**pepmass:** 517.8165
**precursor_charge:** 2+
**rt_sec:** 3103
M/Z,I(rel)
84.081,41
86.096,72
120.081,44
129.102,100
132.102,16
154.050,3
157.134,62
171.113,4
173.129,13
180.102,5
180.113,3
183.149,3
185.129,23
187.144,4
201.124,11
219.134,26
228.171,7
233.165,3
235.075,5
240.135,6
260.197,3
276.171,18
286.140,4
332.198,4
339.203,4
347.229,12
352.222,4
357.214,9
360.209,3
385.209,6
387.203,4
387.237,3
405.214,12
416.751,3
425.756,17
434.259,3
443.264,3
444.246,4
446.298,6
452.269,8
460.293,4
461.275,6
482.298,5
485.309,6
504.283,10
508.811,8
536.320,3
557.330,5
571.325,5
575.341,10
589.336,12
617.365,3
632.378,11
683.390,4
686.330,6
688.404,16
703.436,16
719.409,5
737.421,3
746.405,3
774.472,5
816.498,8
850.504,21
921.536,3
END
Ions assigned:
m/z 132.102: y1
m/z 219.134: y2
m/z 347.229: y3
m/z 446.298: y4
m/z 575.341: y5
m/z 703.436: y6
m/z 352.222: y6++
m/z 850.504: y7
m/z 425.756: y7++
m/z 482.298: y8++
m/z 185.129: b2
m/z 332.198: b3
m/z 460.293: b4
m/z 589.336: b5
m/z 688.404: b6
m/z 816.498: b7
m/z 452.269: b8++
m/z 201.124: y2-H2O
m/z 557.330: y5-H2O
m/z 416.751: y7-H2O++
m/z 443.264: b4-NH3
m/z 571.325: b5-H2O
m/z 157.134: a2
m/z 508.811: prec-H2O++
m/z 228.171: int. VK
m/z 276.171: int. FK
m/z 339.203: int. KEV-H2O
m/z 357.214: int. KEV
m/z 387.203: int. FKE-H2O
m/z 405.214: int. FKE
m/z 444.246: int. EVKS
m/z 485.309: int. KEVK
m/z 504.283: int. FKEV
m/z 84.081: immonium K-NH3
m/z 86.096: immonium L/I
m/z 120.081: immonium F
Top candidate: ALFKEVKSL
Confidence: confident, 99%
Formula: C49H83N11O13 | Theoretical neutral mass: 1033.6172 Da | Precursor mass error: +1.2 ppm | Explained intensity: 71% | Backbone bonds with an ion: 8 of 8 | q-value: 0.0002 | Organism: Homo sapiens | Precursor neutral mass: 1033.618 Da

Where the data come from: Organism: Homo sapiens. Sample details: run type: fraction series; strain: SK-N-MC expressing HLA-A*02:01; material: cells; health: Ewing sarcoma; treatment: interferon gamma; dose: 100 IU/mL; time: 24 h; extract: HLA class I peptides (bb7.2 immunoprecipitation); fraction: 1. The spectra come from peptides that were not subjected to protease digestion. Fragmentation was carried out by HCD, with Orbitrap Fusion as the instrument.